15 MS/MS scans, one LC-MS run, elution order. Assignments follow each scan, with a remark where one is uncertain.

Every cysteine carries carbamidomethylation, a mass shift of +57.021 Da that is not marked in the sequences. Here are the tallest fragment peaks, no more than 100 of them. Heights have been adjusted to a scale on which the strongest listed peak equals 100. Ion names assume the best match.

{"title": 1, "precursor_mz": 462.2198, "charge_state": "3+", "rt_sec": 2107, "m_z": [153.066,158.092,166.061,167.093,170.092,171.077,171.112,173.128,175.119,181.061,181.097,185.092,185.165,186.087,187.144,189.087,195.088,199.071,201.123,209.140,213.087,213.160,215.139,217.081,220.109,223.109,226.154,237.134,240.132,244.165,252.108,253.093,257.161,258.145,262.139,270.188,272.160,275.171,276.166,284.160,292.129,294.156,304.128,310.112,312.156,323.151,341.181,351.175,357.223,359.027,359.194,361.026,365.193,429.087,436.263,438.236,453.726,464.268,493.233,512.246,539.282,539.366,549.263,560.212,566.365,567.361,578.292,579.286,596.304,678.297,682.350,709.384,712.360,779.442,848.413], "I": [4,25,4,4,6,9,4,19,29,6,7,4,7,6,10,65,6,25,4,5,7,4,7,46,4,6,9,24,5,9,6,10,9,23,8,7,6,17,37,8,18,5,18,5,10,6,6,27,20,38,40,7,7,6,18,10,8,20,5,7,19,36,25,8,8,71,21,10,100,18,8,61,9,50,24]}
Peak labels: {"y2": 276.166, "y1": 175.119, "y5": 549.263, "a2": 158.092, "y8": 848.413, "y6": 678.297, "a3": 257.161, "y4-17^2": 223.109, "b2": 186.087, "y9^2": 493.233}
Proposed peptides:
  NAVDHGIESGETR 90%
Calculated mass: 1383.6379 Da | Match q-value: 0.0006

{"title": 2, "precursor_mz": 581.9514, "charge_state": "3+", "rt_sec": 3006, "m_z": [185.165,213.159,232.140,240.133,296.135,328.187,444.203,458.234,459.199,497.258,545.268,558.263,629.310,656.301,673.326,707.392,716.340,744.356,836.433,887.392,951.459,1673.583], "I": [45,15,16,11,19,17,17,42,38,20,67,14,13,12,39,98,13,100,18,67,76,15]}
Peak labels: {"y7": 744.356, "y5": 545.268, "b9": 887.392, "y4": 458.234, "y6": 673.326, "b4": 459.199, "b3": 296.135, "b9^2": 444.203, "y2": 232.140, "b5": 558.263, "b7": 716.340, "b6": 629.310, "y6-17": 656.301}
Proposed peptides:
  SAHYVASNGIAQSPEGR 99%
Calculated mass: 1742.8336 Da | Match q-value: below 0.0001

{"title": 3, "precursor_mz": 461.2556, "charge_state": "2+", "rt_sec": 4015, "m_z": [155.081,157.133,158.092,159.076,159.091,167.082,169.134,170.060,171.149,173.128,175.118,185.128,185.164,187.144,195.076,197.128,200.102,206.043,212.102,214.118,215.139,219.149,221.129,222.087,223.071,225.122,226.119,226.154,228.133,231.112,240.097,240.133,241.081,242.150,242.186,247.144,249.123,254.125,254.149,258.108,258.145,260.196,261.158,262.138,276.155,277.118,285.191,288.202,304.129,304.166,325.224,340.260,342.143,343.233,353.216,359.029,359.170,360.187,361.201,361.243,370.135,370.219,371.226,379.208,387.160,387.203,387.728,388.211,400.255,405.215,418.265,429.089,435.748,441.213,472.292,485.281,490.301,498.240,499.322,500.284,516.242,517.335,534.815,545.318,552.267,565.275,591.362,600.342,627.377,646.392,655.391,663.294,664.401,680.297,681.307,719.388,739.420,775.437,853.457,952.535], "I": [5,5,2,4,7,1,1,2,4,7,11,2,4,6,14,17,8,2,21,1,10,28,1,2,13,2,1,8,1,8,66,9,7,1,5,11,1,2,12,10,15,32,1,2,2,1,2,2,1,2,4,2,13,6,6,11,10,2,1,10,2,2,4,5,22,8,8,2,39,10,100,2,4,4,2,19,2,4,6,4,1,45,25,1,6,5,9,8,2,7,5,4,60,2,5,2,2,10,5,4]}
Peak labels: {"y4": 418.265, "b2-18": 240.097, "y6": 664.401, "y5": 517.335, "y4-18": 400.255, "y2": 260.196, "internal FV-28": 219.149, "internal TI-18": 197.128, "internal VGT": 258.145, "internal FV": 247.144, "internal FVGT": 405.215, "b2": 258.108, "internal TI": 215.139, "y3": 361.243, "y7-17": 775.437, "internal VGT-18": 240.133, "y7-18^2": 387.728, "y6-18": 646.392, "b2-17": 241.081, "y3-18": 343.233, "y5-18": 499.322, "internal TI-28": 187.144, "y2-18": 242.186, "internal GT": 159.076, "internal VGTI": 371.226, "internal FVG": 304.166}
Proposed peptides:
  EQFVGTIK 99%
Calculated mass: 920.4967 Da | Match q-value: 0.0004

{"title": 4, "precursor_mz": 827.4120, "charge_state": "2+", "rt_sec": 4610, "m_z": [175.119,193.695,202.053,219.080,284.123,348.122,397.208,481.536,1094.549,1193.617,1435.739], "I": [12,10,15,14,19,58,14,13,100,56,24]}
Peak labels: {"y8": 1094.549, "b3": 348.122, "y9": 1193.617, "y11": 1435.739, "b3-64": 284.123, "b4-64": 397.208, "b2": 219.080, "y1": 175.119}
Proposed peptides:
  AM[Oxidation]EIVYQEEELKR 90%
Calculated mass: 1652.8080 Da | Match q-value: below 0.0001

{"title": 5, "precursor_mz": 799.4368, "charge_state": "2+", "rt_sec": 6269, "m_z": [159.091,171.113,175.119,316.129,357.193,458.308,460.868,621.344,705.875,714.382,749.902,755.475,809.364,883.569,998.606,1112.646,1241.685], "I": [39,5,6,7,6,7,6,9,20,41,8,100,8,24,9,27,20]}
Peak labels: {"y7": 755.475, "y12^2": 714.382, "imm W": 159.091, "y10": 1112.646, "y8": 883.569, "y11": 1241.685, "y12-17^2": 705.875, "y9": 998.606, "y11^2": 621.344, "y13^2": 749.902, "internal WE": 316.129, "y4": 458.308, "b3": 357.193, "y1": 175.119, "b2": 171.113}
Proposed peptides:
  VAWENDKPTVVALR 99%
Calculated mass: 1596.8624 Da | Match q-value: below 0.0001

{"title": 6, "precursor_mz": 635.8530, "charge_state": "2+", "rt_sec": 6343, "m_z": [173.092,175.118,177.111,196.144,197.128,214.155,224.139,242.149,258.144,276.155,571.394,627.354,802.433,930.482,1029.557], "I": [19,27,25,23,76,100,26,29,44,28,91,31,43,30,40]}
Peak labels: {"a2": 214.155, "y2-18": 258.144, "y7": 802.433, "y9": 1029.557, "y8": 930.482, "b2": 242.149, "y2": 276.155, "b2-18": 224.139}
Proposed peptides:
  QLVQANLLDEK 90%
Calculated mass: 1269.6929 Da | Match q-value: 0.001

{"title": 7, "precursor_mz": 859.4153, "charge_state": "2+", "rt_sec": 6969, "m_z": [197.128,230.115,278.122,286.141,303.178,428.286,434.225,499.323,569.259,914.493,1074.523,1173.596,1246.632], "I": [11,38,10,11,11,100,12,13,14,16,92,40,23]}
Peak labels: {"y4": 428.286, "y10": 1074.523, "y11": 1173.596, "y9": 914.493, "y5": 499.323, "internal DGL": 286.141}
Proposed peptides:
  AGMDGLVCSAQEAPALK 90%
Calculated mass: 1716.8175 Da | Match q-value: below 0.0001

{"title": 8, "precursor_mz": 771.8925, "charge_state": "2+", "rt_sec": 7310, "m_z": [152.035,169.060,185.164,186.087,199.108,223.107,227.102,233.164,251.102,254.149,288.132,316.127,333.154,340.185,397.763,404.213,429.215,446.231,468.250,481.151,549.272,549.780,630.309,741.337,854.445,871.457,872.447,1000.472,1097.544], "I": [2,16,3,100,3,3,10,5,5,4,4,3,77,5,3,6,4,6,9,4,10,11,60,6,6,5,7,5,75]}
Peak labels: {"b2": 186.087, "b3": 333.154, "y10": 1097.544, "y6": 630.309, "b2-17": 169.060, "internal PE": 227.102, "y10^2": 549.272, "y4": 404.213, "y7-17": 741.337, "b4": 446.231, "internal LPE": 340.185, "y8": 871.457, "b4-17": 429.215, "internal PE-28": 199.108, "b3-17": 316.127}
Proposed peptides:
  GQFLPELQPEAGEK 90%
Calculated mass: 1541.7726 Da | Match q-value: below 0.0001

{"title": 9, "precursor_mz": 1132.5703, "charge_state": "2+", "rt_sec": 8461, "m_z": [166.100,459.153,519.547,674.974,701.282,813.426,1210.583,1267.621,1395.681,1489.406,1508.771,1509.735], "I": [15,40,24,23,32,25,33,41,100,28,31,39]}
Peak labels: {"y14": 1395.681, "y12": 1267.621, "y11": 1210.583, "y15": 1508.771, "y7": 813.426}
Proposed peptides:
  SQANELLIGAGPDGQPVGQAWR 60%
  other 40%

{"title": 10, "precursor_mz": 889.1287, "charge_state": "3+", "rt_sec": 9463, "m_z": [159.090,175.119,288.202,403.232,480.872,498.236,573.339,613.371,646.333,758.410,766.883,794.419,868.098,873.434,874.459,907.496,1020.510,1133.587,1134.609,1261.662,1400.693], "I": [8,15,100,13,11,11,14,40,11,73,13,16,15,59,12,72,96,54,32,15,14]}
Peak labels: {"y2": 288.202, "y9": 1020.510, "y7": 758.410, "b9": 907.496, "y8": 873.434, "y10": 1133.587, "b8": 794.419, "y1": 175.119, "y11": 1261.662, "y5": 573.339, "b15^2": 766.883, "y3": 403.232}
Proposed peptides:
  GPEGRPSILPTNANQLFDGQAVDLR 90%
Calculated mass: 2664.3620 Da | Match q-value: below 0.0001

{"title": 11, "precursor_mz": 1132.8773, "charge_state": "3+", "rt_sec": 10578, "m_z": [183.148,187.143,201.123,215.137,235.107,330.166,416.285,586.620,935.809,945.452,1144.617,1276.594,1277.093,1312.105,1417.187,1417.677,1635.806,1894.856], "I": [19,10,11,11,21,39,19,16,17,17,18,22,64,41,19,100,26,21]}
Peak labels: {"y24^2 iso1": 1277.093, "y25^2": 1312.105, "b3": 330.166, "y15": 1635.806, "y24^2": 1276.594, "internal FS": 235.107, "y27^2": 1417.187, "y4": 416.285, "y11": 1144.617, "internal VT": 201.123, "b2": 215.137, "a2": 187.143}
Proposed peptides:
  LTDFSPIACDEEGGGLVTQFDKDDVEAAGLVK 90%
Calculated mass: 3395.6079 Da | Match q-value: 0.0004

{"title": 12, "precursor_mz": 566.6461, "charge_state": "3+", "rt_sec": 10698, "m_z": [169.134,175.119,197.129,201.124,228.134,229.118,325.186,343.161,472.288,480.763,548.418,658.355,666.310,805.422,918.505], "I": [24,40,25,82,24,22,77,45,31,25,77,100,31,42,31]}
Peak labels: {"y6": 658.355, "a2": 201.124, "internal NLP": 325.186, "b3": 343.161, "y7": 805.422, "y1": 175.119, "y8": 918.505, "y4": 472.288, "internal PV": 197.129, "internal PV-28": 169.134, "y4-17^2": 228.134, "b2": 229.118}
Proposed peptides:
  DLNLPVQIFGEPTVR 99%
Calculated mass: 1696.9148 Da | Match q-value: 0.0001

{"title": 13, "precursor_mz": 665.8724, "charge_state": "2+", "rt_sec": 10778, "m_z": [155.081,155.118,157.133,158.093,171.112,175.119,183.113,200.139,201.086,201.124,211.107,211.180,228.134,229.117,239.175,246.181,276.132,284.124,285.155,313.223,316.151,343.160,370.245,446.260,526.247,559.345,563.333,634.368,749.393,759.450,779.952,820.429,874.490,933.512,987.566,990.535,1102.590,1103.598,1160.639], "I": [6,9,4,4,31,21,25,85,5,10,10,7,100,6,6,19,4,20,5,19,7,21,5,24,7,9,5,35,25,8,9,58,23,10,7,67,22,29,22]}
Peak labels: {"b3": 228.134, "a3": 200.139, "y9": 990.535, "y7": 820.429, "y5": 634.368, "b2": 171.112, "y6": 749.393, "y11": 1160.639, "y1": 175.119, "y8": 933.512, "y4": 563.333, "y1-17": 158.093}
Proposed peptides:
  GIGLGLADAFLQR 90%
Calculated mass: 1329.7405 Da | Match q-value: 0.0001

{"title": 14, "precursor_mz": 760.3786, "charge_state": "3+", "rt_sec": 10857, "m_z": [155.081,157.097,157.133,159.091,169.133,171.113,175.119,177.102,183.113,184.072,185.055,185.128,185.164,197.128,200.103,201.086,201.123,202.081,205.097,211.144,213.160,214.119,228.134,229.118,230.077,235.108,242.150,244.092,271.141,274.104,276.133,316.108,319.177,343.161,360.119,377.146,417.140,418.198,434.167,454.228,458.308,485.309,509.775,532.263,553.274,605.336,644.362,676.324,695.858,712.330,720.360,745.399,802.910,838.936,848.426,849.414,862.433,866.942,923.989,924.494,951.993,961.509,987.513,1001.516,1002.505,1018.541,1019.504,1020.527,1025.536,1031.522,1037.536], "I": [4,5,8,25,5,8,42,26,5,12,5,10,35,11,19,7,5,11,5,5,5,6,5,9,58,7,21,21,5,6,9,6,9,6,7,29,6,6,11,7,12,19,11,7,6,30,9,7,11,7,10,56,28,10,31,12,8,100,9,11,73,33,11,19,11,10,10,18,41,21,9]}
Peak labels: {"y15^2": 866.942, "y17^2": 951.993, "b2": 230.077, "y12^2": 745.399, "y1": 175.119, "y18^2": 1025.536, "b3": 377.146, "y13^2": 802.910, "internal FG-28": 177.102, "imm W": 159.091, "internal IGA": 242.150, "internal NE": 244.092, "y8-17": 1001.516, "internal VP": 197.128, "b4": 434.167, "a2": 202.081, "y11^2": 695.858, "y8^2": 509.775, "y8": 1018.541, "internal GI": 171.113, "internal SF": 235.108, "b3-17": 360.119, "internal GADV": 343.161, "b4-17": 417.140, "internal FG": 205.097, "internal VP-28": 169.133, "internal GIG": 228.134}
Proposed peptides:
  NDFGIGADVWSVPSFNELRR 90%
Calculated mass: 2278.1131 Da | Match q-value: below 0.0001
Probable co-eluting peptide: AAGFDGVEIHGANGYLLDQFLQDSTNKR (4+, m/z 759.87): b3 200.103, y5 605.336, y6 720.360, y7 848.426, y8 961.509

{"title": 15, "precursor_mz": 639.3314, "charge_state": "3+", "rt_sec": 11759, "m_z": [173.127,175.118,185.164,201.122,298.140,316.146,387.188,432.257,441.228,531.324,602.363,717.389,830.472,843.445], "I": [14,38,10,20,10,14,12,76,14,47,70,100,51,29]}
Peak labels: {"y7": 717.389, "y4": 432.257, "y6": 602.363, "y8": 830.472, "y5": 531.324, "y1": 175.118, "b2": 201.122, "a2": 173.127, "b3": 316.146, "b4": 387.188, "b3-18": 298.140}
Proposed peptides:
  VTDAPTLECVIDAVGSLR 99%
Calculated mass: 1914.9721 Da | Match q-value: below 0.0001

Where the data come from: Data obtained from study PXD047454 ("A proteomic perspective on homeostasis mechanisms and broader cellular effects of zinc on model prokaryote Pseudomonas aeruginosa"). This one is from Pseudomonas aeruginosa PAO1. Recorded for this sample: material: cells; medium: M9 minimal medium; time: 16 h (mid-log phase). The proteins underwent trypsin digestion. The instrument in this experiment was Q Exactive.